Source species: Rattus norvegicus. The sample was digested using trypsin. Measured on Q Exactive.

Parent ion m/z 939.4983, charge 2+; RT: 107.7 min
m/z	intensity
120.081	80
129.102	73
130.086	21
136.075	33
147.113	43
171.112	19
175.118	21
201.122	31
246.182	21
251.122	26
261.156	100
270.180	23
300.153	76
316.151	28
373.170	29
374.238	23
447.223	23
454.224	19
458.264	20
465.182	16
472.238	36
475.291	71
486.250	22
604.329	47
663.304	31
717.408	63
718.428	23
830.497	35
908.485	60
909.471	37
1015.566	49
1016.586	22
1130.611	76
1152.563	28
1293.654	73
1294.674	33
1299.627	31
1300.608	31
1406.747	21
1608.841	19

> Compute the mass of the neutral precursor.
From (m/z − 1.00728) × 2 we get 1876.982 Da.

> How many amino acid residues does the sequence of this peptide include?
The peptide is 18 residues long.

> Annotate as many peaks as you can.
m/z 261.16: y3
m/z 1130.61: y11
m/z 1293.65: y12
m/z 129.10: a2
m/z 475.29: y5
m/z 717.41: y7
m/z 1015.57: y10
m/z 604.33: y6
m/z 147.11: y1
m/z 472.24: b5
m/z 830.50: y8
m/z 136.08: immonium Y
m/z 201.12: internal LS
m/z 373.17: internal GLSD
m/z 316.15: internal LSD
m/z 270.18: b3
m/z 374.24: y4
m/z 1406.75: y13
m/z 130.09: y1-NH3
m/z 458.26: y5-NH3
m/z 1608.84: y15
m/z 171.11: internal GL
m/z 454.22: b5-H2O

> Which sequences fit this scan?
VGLSDLYN[+0.9840]GQILETIGGK
Confidence in the match: 0.99
Runners-up: n/a

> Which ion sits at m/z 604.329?
m/z 604.329, ion y6, the last 6 residues (ETIGGK), charge 1+.

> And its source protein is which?
Periostin (Postn, A0A8I6AHK0), residues 440 to 457; number of other genes with the same peptide: 1.

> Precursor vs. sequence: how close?
The deviation from the calculated m/z of 939.4964 is +2.0 ppm.

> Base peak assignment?
It is y3 at m/z 261.156: the last 3 residues (GGK), charge 1+.